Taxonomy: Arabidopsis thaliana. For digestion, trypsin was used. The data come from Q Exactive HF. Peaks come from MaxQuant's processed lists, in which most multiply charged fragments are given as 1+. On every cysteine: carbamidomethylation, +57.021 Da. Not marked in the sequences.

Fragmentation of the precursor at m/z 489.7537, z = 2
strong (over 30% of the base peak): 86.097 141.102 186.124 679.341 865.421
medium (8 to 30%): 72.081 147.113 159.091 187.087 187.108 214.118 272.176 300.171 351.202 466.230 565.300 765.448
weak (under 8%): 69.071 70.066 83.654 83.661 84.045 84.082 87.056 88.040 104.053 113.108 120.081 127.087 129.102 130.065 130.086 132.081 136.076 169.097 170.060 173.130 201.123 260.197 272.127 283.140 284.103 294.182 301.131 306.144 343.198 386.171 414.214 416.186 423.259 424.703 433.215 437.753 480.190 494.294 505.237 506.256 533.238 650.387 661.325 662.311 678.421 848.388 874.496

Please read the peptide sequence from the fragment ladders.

At charge 2+, a precursor m/z of 489.7537 gives a neutral mass of 977.493 Da.

y ions read from the C-terminal end; the starting point is water plus a proton (19.018):
y1 147.113: +128.095 = K
y2 294.182: +147.069 = F
y3 351.202: +57.020 = G
y4 466.230: +115.028 = D
y5 565.300: +99.070 = V
y6 679.341: +114.041 = N
y7 865.421: +186.080 = W
From: last y ion; to: whole peptide (MH+); difference: 113.08 = L/I

Reading the b ions from the N-terminus, with a proton (1.007) as the start:
b2 300.171: +299.164 = a gap, perhaps L/I + W
b3 414.214: +114.043 = N

The peptide comes out as IWNVDGFK, calculated mass 977.497 Da. The mass differences alone cannot distinguish L from I.

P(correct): 99%
Peak assignments:
72.081 imm. V
84.082 imm. K-NH3
86.097 imm. L/I
87.056 imm. N
88.040 imm. D
120.081 imm. F
129.102 y1-H2O
130.086 y1-NH3
147.113 y1
159.091 imm. W
186.124 int(NV-CO)
214.118 int(NV)
272.176 a2
294.182 y2
300.171 b2
301.131 int(WN)
351.202 y3
386.171 int(NVDG)
414.214 b3
424.703 y7-NH3^2
433.215 y7^2
466.230 y4
565.300 y5
661.325 y6-H2O
662.311 y6-NH3
679.341 y6
848.388 y7-NH3
865.421 y7